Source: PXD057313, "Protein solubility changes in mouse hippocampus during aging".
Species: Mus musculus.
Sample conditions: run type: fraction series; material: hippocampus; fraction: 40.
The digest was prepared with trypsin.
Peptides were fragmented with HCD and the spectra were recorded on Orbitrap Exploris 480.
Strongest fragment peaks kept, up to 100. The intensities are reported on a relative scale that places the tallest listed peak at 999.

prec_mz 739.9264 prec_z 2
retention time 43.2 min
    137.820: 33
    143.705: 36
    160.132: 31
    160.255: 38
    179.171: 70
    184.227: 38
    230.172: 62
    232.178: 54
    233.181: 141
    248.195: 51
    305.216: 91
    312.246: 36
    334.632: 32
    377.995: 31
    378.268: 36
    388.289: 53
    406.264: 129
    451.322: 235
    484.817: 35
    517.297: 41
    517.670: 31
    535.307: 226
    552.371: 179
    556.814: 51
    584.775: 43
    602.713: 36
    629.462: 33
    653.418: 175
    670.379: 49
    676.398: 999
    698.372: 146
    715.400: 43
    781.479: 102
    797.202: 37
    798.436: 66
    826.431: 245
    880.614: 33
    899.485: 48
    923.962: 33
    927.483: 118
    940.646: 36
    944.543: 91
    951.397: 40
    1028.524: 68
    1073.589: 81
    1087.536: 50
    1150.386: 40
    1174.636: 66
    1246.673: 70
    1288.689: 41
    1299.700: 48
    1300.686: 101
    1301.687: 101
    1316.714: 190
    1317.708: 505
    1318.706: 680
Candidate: [+304.2071]-TEYQTTK[+304.2071] 0.99
Precursor error: +7.4 ppm; Explained intensity: 34%; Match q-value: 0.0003; Protein's organism: Mus musculus
Assigned peaks:
* 451.322 = y1 +K[+304.2071]
* 552.371 = y2 +T
* 653.418 = y3 +T
* 781.479 = y4 +Q
* 944.543 = y5 +Y
* 1073.589 = y6 +E
* 406.264 = b1 +[+304.2071]-T
* 535.307 = b2 +E
* 698.372 = b3 +Y
* 826.431 = b4 +Q
* 927.483 = b5 +T
* 1028.524 = b6 +T
* 517.297 = b2-H2O
* 378.268 = a1
* 670.379 = a3
* 798.436 = a4
* 899.485 = a5
* 305.216 = whole tag